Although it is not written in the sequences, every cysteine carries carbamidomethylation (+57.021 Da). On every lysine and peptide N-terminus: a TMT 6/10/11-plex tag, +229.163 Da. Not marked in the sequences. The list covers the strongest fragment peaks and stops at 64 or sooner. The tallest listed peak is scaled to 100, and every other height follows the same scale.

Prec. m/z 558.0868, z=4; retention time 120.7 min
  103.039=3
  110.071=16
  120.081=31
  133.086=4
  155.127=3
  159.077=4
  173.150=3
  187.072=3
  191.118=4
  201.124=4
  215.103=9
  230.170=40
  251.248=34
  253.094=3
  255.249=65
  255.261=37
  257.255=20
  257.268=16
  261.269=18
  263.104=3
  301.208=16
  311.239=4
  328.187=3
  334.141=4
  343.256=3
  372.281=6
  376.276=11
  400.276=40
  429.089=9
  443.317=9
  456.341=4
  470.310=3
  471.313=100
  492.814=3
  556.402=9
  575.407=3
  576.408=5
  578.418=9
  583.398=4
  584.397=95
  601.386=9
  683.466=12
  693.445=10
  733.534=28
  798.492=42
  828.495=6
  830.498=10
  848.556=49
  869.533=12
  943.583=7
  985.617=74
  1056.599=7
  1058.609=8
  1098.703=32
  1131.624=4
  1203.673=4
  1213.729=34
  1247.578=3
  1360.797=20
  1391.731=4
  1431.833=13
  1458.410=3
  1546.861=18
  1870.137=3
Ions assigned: 471.31 is b3, 584.40 is b4, 985.62 is y4, 848.56 is y3, 798.49 is b6, 400.28 is b2, 230.17 is tag ion, 1213.73 is y6, 1098.70 is y5, 120.08 is imm F, 733.53 is y2, 1360.80 is y7, 1546.86 is y9, 301.21 is b1, 110.07 is imm H, 1431.83 is y8, 869.53 is b7, 683.47 is b5, 376.28 is y1, 556.40 is a4, 443.32 is a3, 215.10 is int. VD, 372.28 is a2, 1131.62 is b9, 334.14 is int. DAF, 159.08 is int. DA-CO, 253.09 is int. HD, 187.07 is int. DA, 263.10 is int. FD, 328.19 is int. LVD
Call: AVALVDAFDIHDKK (confidence 0.99)
Mods: only the fixed ones
Chemical formula: C94[13C]12H172N21[15N]3O27
Calculated monoisotopic mass: 2228.3137 Da
Mass error: +2.0 ppm
Matched intensity: 69%
Bonds covered: 13 of 13
Precursor neutral mass: 2228.318 Da
Residues whose order the peaks leave open: none

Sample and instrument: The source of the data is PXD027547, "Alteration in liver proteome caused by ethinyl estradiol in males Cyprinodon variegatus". Sample organism: Cyprinodon variegatus. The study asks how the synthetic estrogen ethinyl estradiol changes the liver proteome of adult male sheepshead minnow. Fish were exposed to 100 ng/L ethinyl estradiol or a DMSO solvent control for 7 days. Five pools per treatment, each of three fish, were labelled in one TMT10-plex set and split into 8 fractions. Sample conditions: run type: fraction series; material: liver; sex: male; TMT mix: 5 ethinyl estradiol 100 ng/L pools and 5 solvent control (DMSO) pools; time: 7 days exposure. The protein sample was treated with trypsin for digestion. MS instrument: LTQ Orbitrap Elite.